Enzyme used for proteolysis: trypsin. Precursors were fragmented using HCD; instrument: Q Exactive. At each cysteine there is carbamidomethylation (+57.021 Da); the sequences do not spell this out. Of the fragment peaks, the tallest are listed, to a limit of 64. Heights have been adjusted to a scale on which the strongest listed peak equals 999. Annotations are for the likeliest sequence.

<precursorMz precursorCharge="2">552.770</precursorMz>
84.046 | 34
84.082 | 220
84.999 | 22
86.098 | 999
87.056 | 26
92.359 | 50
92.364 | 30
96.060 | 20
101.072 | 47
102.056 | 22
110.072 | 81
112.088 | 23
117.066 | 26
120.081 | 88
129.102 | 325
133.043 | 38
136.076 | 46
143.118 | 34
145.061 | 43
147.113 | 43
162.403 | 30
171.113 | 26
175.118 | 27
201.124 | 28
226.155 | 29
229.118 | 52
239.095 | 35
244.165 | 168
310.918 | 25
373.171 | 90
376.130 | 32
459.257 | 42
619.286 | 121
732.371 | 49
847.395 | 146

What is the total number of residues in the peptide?
10 residues long.

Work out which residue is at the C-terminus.
K = lysine.

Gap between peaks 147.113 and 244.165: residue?
Gap 97.052: proline (P), residue mass 97.053.

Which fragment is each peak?
147.113 y1
244.165 y2
459.257 y4
619.286 y5
732.371 y6
847.395 y7
145.061 b2
373.171 b4
129.102 y1-H2O
226.155 y2-H2O
117.066 a2
143.118 int. GI-CO
171.113 int. GI
201.124 int. ID-CO
229.118 int. ID
376.130 int. CSQ
84.046 imm(Q-NH3)
84.082 imm(K-NH3)
86.098 imm(L/I)
101.072 imm(Q)
133.043 imm(C(cam))

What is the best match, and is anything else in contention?
SGIDICSQPK (confidence 99%)

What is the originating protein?
LOW QUALITY PROTEIN: mucin-2 (LOC106592222, A0ABM3CDV4), residues 1408 to 1417 (not unique: other genes encoding it, 1).

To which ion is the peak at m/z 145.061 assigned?
m/z 145.061 is due to b2, that is, the first 2 residues (SG), charge 1+.

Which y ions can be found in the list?
y1, y2, y4, y5, y6 and y7.